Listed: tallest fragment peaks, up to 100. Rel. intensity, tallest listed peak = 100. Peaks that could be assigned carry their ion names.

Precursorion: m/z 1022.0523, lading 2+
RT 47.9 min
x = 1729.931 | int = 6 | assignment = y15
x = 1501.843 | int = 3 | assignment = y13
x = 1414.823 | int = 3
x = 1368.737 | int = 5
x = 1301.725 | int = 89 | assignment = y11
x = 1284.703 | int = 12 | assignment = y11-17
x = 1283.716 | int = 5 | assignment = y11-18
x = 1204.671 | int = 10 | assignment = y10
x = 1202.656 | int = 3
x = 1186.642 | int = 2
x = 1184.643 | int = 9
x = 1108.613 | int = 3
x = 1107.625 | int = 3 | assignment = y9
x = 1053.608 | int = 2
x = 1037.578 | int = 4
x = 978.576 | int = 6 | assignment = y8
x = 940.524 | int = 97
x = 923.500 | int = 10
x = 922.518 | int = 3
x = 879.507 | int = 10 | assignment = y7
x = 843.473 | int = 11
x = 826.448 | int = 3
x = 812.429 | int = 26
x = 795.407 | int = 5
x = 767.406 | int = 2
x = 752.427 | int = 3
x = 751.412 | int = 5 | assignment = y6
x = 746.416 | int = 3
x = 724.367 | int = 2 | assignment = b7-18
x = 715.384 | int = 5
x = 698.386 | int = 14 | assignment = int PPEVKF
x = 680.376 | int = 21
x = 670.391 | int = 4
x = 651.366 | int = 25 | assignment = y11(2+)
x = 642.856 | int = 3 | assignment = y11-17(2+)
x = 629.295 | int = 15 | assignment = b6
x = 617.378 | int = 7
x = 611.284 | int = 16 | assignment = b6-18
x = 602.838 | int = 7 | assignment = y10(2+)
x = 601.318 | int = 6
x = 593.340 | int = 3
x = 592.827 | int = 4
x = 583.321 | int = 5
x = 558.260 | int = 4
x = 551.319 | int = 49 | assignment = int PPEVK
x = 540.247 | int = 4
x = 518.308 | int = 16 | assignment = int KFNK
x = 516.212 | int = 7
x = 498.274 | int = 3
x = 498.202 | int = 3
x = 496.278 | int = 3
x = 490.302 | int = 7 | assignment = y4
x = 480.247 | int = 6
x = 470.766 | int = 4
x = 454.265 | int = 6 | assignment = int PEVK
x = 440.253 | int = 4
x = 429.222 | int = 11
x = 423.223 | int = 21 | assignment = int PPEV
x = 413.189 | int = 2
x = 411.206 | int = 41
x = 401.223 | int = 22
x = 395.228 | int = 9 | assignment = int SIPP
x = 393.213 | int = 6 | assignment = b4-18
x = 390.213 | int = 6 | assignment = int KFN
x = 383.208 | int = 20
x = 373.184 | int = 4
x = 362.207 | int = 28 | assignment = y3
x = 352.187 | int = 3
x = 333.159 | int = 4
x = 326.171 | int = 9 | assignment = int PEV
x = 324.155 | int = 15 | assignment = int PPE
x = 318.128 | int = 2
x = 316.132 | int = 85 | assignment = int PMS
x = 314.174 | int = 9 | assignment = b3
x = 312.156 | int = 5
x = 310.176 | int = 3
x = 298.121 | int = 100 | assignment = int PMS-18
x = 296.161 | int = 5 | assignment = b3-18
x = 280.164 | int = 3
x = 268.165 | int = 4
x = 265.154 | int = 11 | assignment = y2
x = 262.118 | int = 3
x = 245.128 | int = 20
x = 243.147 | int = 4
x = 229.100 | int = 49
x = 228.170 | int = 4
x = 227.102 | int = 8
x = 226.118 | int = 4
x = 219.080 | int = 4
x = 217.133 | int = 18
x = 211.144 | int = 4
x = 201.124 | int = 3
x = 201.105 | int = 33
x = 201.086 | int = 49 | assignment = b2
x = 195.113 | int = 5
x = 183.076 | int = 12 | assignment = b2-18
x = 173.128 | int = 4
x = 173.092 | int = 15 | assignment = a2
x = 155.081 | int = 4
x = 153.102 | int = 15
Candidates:
1) EAIPMSIPPEVKFNKPFV	0.99
PTMs: none
Error: -0.5 ppm
Explained intensity: 54%
Species: Homo sapiens
Neutral mass: 2042.090 Da
Order not shown by the fragments: E1-A2, P4-M5, F13-N14, F17-V18

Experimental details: The sample comes from Homo sapiens. Sample details: material: urine; method: CE-MS/MS, Orbitrap Velos, positive mode, HCD. The spectra come from peptides that were not subjected to protease digestion.